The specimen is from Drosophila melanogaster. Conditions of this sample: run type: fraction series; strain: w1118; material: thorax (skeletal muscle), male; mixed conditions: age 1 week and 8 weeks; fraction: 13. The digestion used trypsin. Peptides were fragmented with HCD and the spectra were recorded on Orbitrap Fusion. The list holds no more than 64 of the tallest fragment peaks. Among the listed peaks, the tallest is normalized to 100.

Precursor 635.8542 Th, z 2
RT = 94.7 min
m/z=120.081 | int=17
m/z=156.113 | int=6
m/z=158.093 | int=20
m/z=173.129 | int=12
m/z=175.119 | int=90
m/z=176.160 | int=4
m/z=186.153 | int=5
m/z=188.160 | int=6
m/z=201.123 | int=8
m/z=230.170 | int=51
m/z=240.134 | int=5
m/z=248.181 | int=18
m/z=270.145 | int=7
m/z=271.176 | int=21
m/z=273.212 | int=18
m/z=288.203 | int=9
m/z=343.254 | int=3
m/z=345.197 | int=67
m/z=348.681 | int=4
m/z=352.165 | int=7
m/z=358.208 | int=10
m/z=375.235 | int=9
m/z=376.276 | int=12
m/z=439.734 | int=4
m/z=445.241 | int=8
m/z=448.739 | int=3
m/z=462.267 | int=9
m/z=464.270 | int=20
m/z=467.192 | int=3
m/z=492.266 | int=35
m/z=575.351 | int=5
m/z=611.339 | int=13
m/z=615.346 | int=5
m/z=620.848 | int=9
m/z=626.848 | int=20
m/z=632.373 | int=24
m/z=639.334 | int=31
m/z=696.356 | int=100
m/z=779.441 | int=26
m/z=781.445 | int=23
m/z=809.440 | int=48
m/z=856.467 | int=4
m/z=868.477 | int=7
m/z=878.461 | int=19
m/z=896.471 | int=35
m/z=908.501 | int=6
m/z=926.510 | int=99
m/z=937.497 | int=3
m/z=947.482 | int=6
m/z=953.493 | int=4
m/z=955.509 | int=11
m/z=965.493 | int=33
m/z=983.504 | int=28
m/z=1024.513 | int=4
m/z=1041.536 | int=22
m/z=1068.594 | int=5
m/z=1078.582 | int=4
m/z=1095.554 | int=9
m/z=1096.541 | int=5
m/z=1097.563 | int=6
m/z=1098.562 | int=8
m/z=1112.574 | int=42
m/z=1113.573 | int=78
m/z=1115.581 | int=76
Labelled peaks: 120.081 imm F, 158.093 y1-NH3, 173.129 int(LS-CO), 175.119 y1, 201.123 int(LS), 230.170 cleaved tag, 271.176 y2-NH3, 288.203 y2, 345.197 b1, 352.165 int(FFG), 358.208 y3-NH3, 375.235 y3, 445.241 y4-NH3, 462.267 y4, 464.270 a2, 492.266 b2, 575.351 y5, 611.339 a3, 615.346 y6-NH3, 626.848 precursor-H2O^2, 632.373 y6, 639.334 b3, 696.356 b4, 779.441 y7, 781.445 a5, 809.440 b5, 868.477 a6, 878.461 b6-H2O, 896.471 b6, 908.501 y8-H2O, 926.510 y8, 955.509 a7, 965.493 b7-H2O, 983.504 b7, 1078.582 b8-H2O
Suggested sequence: [TMT6plex]-DFFGLSSLR
Conf.: 99%
Modified residues: a TMT 6/10/11-plex tag on the N-terminus
Chemical formula: C56[13C]4H92N13[15N]O16
Precursor error: +1.4 ppm
Explained intensity: 71%
Source protein: CAP, isoform R (CAP, Q966V0)